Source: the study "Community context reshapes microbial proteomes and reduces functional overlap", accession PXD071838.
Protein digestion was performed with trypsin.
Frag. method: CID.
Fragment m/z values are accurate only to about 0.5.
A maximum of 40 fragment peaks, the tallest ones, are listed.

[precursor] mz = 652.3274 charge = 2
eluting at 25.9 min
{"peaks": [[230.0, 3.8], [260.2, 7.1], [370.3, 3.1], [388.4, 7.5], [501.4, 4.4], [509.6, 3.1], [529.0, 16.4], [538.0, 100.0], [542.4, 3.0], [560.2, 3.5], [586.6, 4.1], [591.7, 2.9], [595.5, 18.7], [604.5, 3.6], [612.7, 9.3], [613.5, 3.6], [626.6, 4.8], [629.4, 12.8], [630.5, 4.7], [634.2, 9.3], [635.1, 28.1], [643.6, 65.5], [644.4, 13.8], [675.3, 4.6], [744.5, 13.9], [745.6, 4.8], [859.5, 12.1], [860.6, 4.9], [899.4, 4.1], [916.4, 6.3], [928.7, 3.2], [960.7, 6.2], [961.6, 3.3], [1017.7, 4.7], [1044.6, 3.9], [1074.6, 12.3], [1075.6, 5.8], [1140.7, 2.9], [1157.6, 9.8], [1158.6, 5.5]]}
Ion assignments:
  230.0 b2
  260.2 y2
  370.3 y3-18
  388.4 y3
  501.4 y4
  509.6 y9(2+)
  529.0 y10-18(2+)
  538.0 y10(2+)
  560.2 b6
  595.5 y11(2+)
  629.4 y5
  630.5 y5 iso1
  643.6 precursor-18(2+)
  675.3 b7
  744.5 y6
  745.6 y6 iso1
  859.5 y7
  860.6 y7 iso1
  899.4 b9-17
  916.4 b9
  960.7 y8
  961.6 y8 iso1
  1017.7 y9
  1044.6 b10
  1074.6 y10
  1075.6 y10 iso1
  1140.7 b11-17
  1157.6 b11
  1158.6 b11 iso1
Shortlist:
1. NDGGTDDQIKLK - 99%
Mods: none
Molecular formula: C53H90N16O22
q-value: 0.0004
Protein: Putative cell wall binding repeat-containing protein (SAMN02745229_04032, A0A1M6G673)
Organism: Butyrivibrio fibrisolvens
Precursor neutral mass: 1302.640 Da